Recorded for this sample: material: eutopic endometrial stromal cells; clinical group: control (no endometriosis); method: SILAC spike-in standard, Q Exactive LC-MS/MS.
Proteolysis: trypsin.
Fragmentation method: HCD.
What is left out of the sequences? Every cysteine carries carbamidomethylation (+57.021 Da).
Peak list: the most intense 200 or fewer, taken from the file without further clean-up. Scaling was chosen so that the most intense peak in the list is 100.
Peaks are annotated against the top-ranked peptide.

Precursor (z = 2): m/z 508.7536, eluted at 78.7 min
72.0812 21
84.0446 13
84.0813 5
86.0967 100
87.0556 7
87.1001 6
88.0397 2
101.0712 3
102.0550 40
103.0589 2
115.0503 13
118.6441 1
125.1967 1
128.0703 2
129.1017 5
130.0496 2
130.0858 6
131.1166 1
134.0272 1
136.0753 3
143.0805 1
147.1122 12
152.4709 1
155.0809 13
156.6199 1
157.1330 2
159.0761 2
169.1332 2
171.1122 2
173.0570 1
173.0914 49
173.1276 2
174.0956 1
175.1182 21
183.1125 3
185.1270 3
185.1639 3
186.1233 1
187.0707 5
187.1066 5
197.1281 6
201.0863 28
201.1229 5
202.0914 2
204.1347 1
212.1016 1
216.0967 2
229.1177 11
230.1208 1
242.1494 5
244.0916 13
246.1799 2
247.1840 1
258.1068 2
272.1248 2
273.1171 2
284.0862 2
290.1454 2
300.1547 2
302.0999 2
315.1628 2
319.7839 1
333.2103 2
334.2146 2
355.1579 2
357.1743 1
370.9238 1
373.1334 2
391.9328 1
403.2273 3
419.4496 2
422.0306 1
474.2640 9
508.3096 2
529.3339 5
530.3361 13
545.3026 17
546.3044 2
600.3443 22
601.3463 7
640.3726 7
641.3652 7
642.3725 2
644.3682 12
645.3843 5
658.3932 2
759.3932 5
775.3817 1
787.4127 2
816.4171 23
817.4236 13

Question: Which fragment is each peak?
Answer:
175.12 y1
290.15 y2
403.23 y3
474.26 y4
545.30 y5
644.37 y6
759.39 y7
816.42 y8
201.09 b2
258.11 b3
373.13 b4
273.12 y2-NH3
173.09 a2
143.08 int AA
157.13 int AL-CO
159.08 int EG-CO
171.11 int VA
185.13 int AL
187.07 int EG
201.12 int LN(deam)-CO
229.12 int LN(deam)
242.15 int VAA
272.12 int GDV
300.15 int ALN(deam)
357.17 int DVAA
72.08 immonium V
84.04 immonium E-H2O
86.10 immonium L/I
88.04 immonium D
102.06 immonium E
87.10 immonium L/I 13C
103.06 immonium E 13C
174.10 a2 13C
202.09 b2 13C
230.12 int LN(deam) 13C
546.30 y5 13C
817.42 y8 13C

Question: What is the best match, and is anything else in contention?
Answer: AEGDVAALN(deam)R (prob. 99%)

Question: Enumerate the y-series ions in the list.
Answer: y1, y2, y3, y4, y5, y6, y7 and y8.

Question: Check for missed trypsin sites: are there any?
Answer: Missed cleavages: none.

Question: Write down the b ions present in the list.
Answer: b2, b3 and b4.